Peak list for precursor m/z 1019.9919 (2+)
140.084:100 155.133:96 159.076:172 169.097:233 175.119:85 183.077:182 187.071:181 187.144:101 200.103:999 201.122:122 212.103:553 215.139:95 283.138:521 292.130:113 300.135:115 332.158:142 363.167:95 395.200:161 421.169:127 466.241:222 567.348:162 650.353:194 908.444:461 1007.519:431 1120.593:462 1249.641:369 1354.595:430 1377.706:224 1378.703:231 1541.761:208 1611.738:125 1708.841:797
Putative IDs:
- AQMPAYQELVEEAIAYGR [99%]
Error: -6.7 ppm
Intensity explained: 66%
Backbone bonds with an ion: 11 of 17
Annotated peaks: 169.097 [int(PA)]; 175.119 [y1]; 183.077 [b2-17]; 200.103 [b2]; 292.130 [int(YQ)]; 300.135 [int(MPA)]; 332.158 [int(PAY)]; 363.167 [int(AYQ)]; 395.200 [y3]; 421.169 [int(YQE)]; 466.241 [y4]; 650.353 [y6]; 908.444 [y8]; 1007.519 [y9]; 1120.593 [y10]; 1249.641 [y11]; 1377.706 [y12]; 1378.703 [y12 13C]; 1708.841 [y15]

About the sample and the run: Sample species: Homo sapiens. Sample details: clinical group: rheumatoid arthritis; material: CD4+ T cells; treatment: tocilizumab; time: 4 months; method: LC-MS/MS Q Exactive. The peptide ions were fragmented by HCD.